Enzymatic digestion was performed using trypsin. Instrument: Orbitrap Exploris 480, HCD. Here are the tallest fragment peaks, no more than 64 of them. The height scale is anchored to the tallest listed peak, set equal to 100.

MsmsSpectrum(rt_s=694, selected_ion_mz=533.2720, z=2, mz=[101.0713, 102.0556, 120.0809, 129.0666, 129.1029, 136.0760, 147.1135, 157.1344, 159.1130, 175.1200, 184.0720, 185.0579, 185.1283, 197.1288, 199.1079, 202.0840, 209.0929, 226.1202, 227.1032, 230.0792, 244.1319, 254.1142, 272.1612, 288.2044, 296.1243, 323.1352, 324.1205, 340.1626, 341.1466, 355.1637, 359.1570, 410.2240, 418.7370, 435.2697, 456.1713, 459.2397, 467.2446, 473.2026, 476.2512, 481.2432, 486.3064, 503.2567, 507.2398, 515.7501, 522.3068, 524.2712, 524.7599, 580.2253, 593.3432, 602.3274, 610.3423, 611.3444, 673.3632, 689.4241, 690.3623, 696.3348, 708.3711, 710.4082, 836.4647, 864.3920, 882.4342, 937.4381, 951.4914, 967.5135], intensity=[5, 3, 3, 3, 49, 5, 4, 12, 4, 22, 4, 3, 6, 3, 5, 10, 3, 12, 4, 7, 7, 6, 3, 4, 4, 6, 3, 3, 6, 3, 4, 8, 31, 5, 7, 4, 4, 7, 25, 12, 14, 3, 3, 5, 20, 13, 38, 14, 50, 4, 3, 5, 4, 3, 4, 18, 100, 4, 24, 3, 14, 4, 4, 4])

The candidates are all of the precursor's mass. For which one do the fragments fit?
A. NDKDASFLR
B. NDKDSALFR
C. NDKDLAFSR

NDKDASFLR, labeled A.

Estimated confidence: very high, 99%
Identified fragments:
y1: 175.1200
y2: 288.2044
y3: 435.2697
y4: 522.3068
y5: 593.3432
y6: 708.3711
y7: 836.4647
y7^2: 418.7370
y8: 951.4914
y8^2: 476.2512
b2: 230.0792
b4: 473.2026
y6-18: 690.3623
y7-17^2: 410.2240
y8-18^2: 467.2446
b3-18: 340.1626
b3-17: 341.1466
b4-17: 456.1713
a2: 202.0840
parent-18^2: 524.2712
parent-17^2: 524.7599
internal DK: 244.1319
internal DKD: 359.1570
imm(F): 120.0809